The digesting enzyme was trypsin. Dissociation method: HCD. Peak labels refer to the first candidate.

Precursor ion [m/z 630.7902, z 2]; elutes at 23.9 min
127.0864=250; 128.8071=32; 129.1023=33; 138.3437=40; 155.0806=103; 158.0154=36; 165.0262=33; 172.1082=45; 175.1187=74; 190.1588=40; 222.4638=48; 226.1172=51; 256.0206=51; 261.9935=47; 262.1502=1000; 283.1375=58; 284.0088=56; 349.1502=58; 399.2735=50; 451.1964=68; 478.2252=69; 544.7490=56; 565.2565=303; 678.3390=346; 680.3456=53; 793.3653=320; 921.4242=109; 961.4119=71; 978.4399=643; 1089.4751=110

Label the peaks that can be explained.
175.1187 (y1 +R), 262.1502 (y2 +S), 478.2252 (y4 +TD), 565.2565 (y5 +S), 678.3390 (y6 +L), 793.3653 (y7 +D), 921.4242 (y8 +Q), 978.4399 (y9 +G), 155.0806 (b2 +GP), 283.1375 (b3 +Q), 961.4119 (y9-NH3), 1089.4751 (y10-NH3), 544.7490 (y10-H2O²⁺), 451.1964 (b5-NH3), 127.0864 (a2), 226.1172 (int(PQ))

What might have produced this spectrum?
GPQGQDLSTDSR
Confidence: 99%

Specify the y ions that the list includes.
y1, y2, y4, y5, y6, y7, y8 and y9.

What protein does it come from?
Butyrophilin-like protein 8 (BTNL8, Q6UX41), residues 169 to 180.